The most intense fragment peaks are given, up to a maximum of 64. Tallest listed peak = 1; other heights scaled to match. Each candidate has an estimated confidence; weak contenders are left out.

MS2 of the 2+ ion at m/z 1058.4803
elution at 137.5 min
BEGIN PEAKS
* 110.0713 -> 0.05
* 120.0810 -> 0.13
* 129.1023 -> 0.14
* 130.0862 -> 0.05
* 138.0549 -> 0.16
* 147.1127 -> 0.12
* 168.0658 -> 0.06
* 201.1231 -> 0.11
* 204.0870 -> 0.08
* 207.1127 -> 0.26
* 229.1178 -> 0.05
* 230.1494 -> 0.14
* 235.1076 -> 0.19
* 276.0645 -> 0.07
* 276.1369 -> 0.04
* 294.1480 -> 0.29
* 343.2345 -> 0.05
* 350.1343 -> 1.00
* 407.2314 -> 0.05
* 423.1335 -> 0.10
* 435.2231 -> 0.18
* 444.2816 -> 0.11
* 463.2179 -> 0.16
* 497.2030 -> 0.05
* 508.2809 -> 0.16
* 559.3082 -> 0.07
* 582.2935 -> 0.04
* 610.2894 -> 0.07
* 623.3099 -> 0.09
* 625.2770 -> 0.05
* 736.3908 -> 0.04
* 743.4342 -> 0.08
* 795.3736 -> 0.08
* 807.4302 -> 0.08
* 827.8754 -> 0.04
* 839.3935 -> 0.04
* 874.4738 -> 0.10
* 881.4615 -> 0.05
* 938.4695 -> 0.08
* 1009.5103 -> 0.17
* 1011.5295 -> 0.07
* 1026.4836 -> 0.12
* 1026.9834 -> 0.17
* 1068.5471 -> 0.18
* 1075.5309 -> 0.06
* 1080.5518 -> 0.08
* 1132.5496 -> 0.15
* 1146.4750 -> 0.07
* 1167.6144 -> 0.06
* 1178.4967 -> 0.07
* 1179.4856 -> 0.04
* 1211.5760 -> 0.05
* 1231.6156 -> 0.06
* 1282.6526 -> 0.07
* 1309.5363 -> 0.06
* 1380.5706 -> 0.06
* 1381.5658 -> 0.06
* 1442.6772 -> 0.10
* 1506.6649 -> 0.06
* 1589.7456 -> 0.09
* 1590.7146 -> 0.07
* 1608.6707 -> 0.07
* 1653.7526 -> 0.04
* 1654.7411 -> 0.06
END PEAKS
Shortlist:
1) SFDIFC(cam)DVGHMALDTLM(ox)K	0.99
Monoisotopic mass: 2114.9475 Da; Mass error: -0.7 ppm; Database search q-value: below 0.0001; Source protein: Cytochrome P450 4B1 (Cyp4b1, Q64462); Taxon: Mus musculus; Precursor neutral mass: 2114.946 Da
Peak annotations: H immonium = 110.0713 | F immonium = 120.0810 | y1-H2O+ = 129.1023 | y1-NH3+ = 130.0862 | y1+ = 147.1127 | internal DI-CO = 201.1231 | a2+ = 207.1127 | internal DI = 229.1178 | y2-CH4SO+ = 230.1494 | b2+ = 235.1076 | internal C(cam)D = 276.0645 | y2-H2O+ = 276.1369 | y2+ = 294.1480 | y3-CH4SO+ = 343.2345 | b3+ = 350.1343 | y3+ = 407.2314 | internal FC(cam)D = 423.1335 | a4+ = 435.2231 | y4-CH4SO+ = 444.2816 | b4+ = 463.2179 | y4+ = 508.2809 | y5-CH4SO+ = 559.3082 | a5+ = 582.2935 | b5+ = 610.2894 | y5+ = 623.3099 | y6+ = 736.3908 | y7-CH4SO+ = 743.4342 | y7+ = 807.4302 | y8-CH4SO+ = 874.4738 | y8+ = 938.4695 | y9-CH4SO+ = 1011.5295 | parent-CH4SO++ = 1026.4836 | parent-CH4SO++ isotope = 1026.9834 | y10-CH4SO+ = 1068.5471 | y9+ = 1075.5309 | y10+ = 1132.5496 | y11-CH4SO+ = 1167.6144 | b10+ = 1178.4967 | y11+ = 1231.6156 | y12-CH4SO+ = 1282.6526 | b11+ = 1309.5363 | b12+ = 1380.5706 | b12+ isotope = 1381.5658 | y13-CH4SO+ = 1442.6772 | y13+ = 1506.6649 | y14-CH4SO+ = 1589.7456 | b14+ = 1608.6707 | y14+ = 1653.7526

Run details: This sample is of Mus musculus origin. For digestion, trypsin was used.